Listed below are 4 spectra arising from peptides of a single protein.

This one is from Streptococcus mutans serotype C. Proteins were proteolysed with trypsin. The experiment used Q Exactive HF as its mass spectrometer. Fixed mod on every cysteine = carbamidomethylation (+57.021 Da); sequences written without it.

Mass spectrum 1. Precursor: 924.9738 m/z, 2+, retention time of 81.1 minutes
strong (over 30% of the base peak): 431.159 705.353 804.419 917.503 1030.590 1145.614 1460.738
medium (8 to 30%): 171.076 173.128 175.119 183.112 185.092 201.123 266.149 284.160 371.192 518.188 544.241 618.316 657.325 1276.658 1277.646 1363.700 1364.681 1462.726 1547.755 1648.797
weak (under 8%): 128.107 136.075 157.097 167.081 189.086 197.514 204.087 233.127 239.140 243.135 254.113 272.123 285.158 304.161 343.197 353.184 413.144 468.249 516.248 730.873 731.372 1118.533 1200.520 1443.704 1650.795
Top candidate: VTTSPSMDILVSSNLER
Chance of being right: 99%
Fragment matches: 175.12 y1 +R; 304.16 y2 +E; 618.32 y5 +SNL; 705.35 y6 +S; 804.42 y7 +V; 917.50 y8 +L; 1030.59 y9 +I; 1145.61 y10 +D; 1276.66 y11 +M; 1363.70 y12 +S; 1460.74 y13 +P; 730.87 y13++; 1547.76 y14 +S; 1648.80 y15 +T; 201.12 b2 +VT; 1443.70 y13-NH3; 183.11 b2-H2O; 284.16 b3-H2O; 371.19 b4-H2O; 468.25 b5-H2O; 173.13 a2; 157.10 int SP-CO; 167.08 int SP-H2O; 171.08 int TS-H2O; 185.09 int SP; 189.09 int TS; 243.14 int LE; 254.11 int SPS-H2O; 272.12 int SPS; 431.16 int PSMD; 544.24 int PSMDI; 657.33 int PSMDIL; 731.37 y13++ 13C

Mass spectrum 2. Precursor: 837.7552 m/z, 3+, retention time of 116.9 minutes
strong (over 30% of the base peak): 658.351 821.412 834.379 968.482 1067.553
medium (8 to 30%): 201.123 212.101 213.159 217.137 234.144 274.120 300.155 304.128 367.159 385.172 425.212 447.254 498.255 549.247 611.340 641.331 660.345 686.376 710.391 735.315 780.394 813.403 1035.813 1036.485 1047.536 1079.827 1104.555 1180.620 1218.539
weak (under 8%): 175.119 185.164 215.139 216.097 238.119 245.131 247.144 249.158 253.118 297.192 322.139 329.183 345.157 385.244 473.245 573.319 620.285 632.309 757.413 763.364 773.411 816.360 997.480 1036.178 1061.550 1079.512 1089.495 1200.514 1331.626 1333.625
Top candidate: AAMAGFADVPGTEIIVFYPNGGVSK
Chance of being right: 99%
Fragment matches: 234.14 y2 +SK; 447.25 y5 +GGV; 658.35 y7 +PN; 821.41 y8 +Y; 968.48 y9 +F; 1067.55 y10 +V; 1180.62 y11 +I; 274.12 b3 +AAM; 345.16 b4 +A; 549.25 b6 +GF; 620.29 b7 +A; 735.32 b8 +D; 834.38 b9 +V; 1089.50 b12 +PGT; 1218.54 b13 +E; 1331.63 b14 +I; 641.33 y7-NH3; 816.36 b9-H2O; 185.16 int IV-CO; 212.10 int PN; 213.16 int IV; 247.14 int VF; 385.17 int PGTE; 425.21 int PNGGV; 498.26 int PGTEI; 611.34 int PGTEII

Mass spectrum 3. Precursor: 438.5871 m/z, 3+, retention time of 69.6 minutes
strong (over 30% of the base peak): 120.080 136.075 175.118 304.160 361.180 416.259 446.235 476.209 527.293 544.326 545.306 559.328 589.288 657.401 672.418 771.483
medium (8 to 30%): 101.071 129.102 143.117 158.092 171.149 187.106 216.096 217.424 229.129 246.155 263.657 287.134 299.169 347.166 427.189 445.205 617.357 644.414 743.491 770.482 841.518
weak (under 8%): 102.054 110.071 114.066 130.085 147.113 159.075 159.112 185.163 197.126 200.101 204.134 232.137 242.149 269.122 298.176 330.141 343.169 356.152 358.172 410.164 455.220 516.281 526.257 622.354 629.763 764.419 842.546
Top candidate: VSASQAILQGLAR
Chance of being right: 90%
Fragment matches: 175.12 y1 +R; 246.16 y2 +A; 416.26 y4 +GL; 657.40 y6 +LQ; 770.48 y7 +I; 841.52 y8 +A; 187.11 b2 +VS; 158.09 y1-NH3; 229.13 y2-NH3; 527.29 y5-NH3; 455.22 b5-H2O; 526.26 b6-H2O; 159.11 a2; 242.15 int GLA; 269.12 int ASQ-H2O; 287.13 int ASQ; 299.17 int LQG; 358.17 int ASQA; 101.07 immonium Q
Likely co-fragmented peptide: LRFAALVVVGDR, charge 3, m/z 439.27; its peaks: 347.17 y3; 446.24 y4; 545.31 y5; 559.33 b5; 672.42 b6; 771.48 b7

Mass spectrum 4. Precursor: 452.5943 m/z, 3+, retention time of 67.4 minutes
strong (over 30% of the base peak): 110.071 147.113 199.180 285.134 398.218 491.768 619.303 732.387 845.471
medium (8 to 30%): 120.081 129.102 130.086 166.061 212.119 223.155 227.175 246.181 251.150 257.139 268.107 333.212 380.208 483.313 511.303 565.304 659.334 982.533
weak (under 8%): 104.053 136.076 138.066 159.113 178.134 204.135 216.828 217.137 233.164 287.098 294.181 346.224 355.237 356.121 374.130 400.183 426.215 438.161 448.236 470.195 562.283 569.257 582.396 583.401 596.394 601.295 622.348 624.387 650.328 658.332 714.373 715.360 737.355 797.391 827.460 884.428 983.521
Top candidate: LIFHLLGNDSVK
Chance of being right: 99%
Fragment matches: 147.11 y1 +K; 246.18 y2 +V; 333.21 y3 +S; 448.24 y4 +D; 562.28 y5 +N; 619.30 y6 +G; 732.39 y7 +L; 845.47 y8 +L; 982.53 y9 +H; 491.77 y9++; 565.30 y10++ +F; 227.18 b2 +LI; 511.30 b4 +FH; 624.39 b5 +L; 129.10 y1-H2O; 130.09 y1-NH3; 601.30 y6-H2O; 714.37 y7-H2O; 715.36 y7-NH3; 827.46 y8-H2O; 199.18 a2; 596.39 a5; 223.16 int HL-CO; 251.15 int HL; 257.14 int FH-CO; 285.13 int FH; 287.10 int GND; 374.13 int GNDS; 398.22 int IFH; 400.18 int LGND; 110.07 immonium H; 120.08 immonium F

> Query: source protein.
Threonine synthase (IGS65_007990, A0AAX1K1Z2).

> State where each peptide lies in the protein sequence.
VSASQAILQGLAR (15-27), AAMAGFADVPGTEIIVFYPNGGVSK (149-173), VTTSPSMDILVSSNLER (315-331), LIFHLLGNDSVK (332-343).

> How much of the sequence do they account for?
Residues covered: 67; residues in the protein: 494; coverage: 14%.